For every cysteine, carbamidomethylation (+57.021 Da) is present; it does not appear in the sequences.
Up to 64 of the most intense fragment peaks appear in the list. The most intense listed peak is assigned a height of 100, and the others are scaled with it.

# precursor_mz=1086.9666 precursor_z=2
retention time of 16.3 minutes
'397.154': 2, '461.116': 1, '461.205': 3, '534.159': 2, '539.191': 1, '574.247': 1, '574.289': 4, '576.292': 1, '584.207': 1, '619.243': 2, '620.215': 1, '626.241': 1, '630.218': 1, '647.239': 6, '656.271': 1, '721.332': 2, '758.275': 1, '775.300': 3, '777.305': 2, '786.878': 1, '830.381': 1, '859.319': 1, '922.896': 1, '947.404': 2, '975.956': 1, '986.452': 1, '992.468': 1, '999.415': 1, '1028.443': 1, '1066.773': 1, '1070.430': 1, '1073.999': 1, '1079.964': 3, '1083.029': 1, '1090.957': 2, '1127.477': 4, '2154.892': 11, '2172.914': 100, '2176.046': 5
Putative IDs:
- SDCNGLQTAVENYM[Oxidation]LDNGR (strong)
Modifications: oxidation on M14
Formula: C86H137N27O35S2
Error: -1.2 ppm
Intensity explained: 74%
Bonds covered: 8 of 18
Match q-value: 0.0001
Protein's organism: Akkermansia muciniphila
Observed mass: 2171.919 Da
Peaks accounted for: {"y4": 461.21, "y5 +L": 574.29, "y6 +M[Oxidation]": 721.33, "y9 +ENY": 1127.48, "b5": 534.16, "b6 +L": 647.24, "b7 +Q": 775.30, "b9 +TA": 947.40, "b6-NH3": 630.22, "b7-NH3": 758.28, "b8-NH3": 859.32, "b10-H2O": 1028.44, "a6": 619.24, "precursor": 2172.91}

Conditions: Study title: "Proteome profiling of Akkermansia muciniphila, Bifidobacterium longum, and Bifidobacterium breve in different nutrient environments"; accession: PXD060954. Sample source (organism): Akkermansia muciniphila ATCC BAA-835. The sample: strain: ATCC BAA-835; treatment: monoculture; medium: BHI base medium; material: cell pellet; time: 24 h. Proteolysis: trypsin. Tandem mass spectra were obtained on timsTOF Pro.